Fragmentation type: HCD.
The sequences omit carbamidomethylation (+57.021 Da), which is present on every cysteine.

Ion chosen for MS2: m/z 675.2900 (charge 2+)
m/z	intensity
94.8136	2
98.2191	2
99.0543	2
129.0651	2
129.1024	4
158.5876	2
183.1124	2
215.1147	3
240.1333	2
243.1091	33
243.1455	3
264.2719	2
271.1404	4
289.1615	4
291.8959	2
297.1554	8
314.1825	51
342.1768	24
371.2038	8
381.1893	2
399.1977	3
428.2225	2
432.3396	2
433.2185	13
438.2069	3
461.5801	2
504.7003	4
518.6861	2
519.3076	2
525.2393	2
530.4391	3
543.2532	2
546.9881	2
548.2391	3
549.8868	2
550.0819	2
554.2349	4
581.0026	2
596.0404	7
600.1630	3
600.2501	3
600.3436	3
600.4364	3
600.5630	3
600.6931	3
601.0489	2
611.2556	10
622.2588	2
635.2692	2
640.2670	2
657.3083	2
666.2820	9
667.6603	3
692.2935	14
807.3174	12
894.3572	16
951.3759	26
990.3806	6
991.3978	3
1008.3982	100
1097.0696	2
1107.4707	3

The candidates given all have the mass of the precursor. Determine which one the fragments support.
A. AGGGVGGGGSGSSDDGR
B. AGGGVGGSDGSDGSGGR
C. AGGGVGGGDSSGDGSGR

Option: B; peptide: AGGGVGGSDGSDGSGGR.

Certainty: very high, 99%
Annotation: [(129.0651, "b2"), (215.1147, "y2-NH3"), (243.1091, "b4"), (271.1404, "int GGGV"), (289.1615, "y3"), (314.1825, "a5"), (342.1768, "b5"), (371.2038, "a6"), (381.1893, "b6-H2O"), (399.1977, "b6"), (433.2185, "y5"), (438.2069, "b7-H2O"), (504.7003, "y12++"), (525.2393, "b8-H2O"), (543.2532, "b8"), (548.2391, "y6"), (554.2349, "y13++"), (611.2556, "y15++"), (635.2692, "y7"), (640.2670, "b9-H2O"), (666.2820, "precursor-H2O++"), (692.2935, "y8"), (807.3174, "y9"), (894.3572, "y10"), (951.3759, "y11"), (990.3806, "y12-H2O"), (1008.3982, "y12"), (1107.4707, "y13")]